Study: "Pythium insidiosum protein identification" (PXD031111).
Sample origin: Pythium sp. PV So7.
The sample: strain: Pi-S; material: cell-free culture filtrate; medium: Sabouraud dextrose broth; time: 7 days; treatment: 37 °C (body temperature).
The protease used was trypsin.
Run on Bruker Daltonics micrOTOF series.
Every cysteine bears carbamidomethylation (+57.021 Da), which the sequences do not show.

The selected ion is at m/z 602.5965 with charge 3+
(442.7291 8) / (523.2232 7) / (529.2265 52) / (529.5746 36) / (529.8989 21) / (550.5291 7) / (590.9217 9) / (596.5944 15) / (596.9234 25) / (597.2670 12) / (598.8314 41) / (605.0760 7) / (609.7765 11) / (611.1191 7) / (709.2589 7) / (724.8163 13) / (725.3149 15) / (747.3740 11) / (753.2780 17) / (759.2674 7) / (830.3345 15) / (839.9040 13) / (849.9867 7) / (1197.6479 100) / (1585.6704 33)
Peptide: GYHDDNGYHGWDGGKK (very high)
Modified residues: none
Chemical formula: C79H104N24O26
Precursor mass error: +6.8 ppm
Explained intensity: 42%
Bond coverage: 8 of 15
Protein match: glucan endo-1,3-beta-D-glucosidase (P43SY_006337, A0AAD5Q6S5)
Residues: 417-432
Neutral mass: 1804.768 Da
Fragment matches: 529.2265 y14+++, 1585.6704 y14, 596.9234 prec-NH3+++, 830.3345 b15++, 596.5944 prec-H2O+++, 725.3149 y13++ isotope, 724.8163 y13++, 747.3740 y7, 609.7765 y11++, 442.7291 y8++, 709.2589 b12++, 759.2674 b7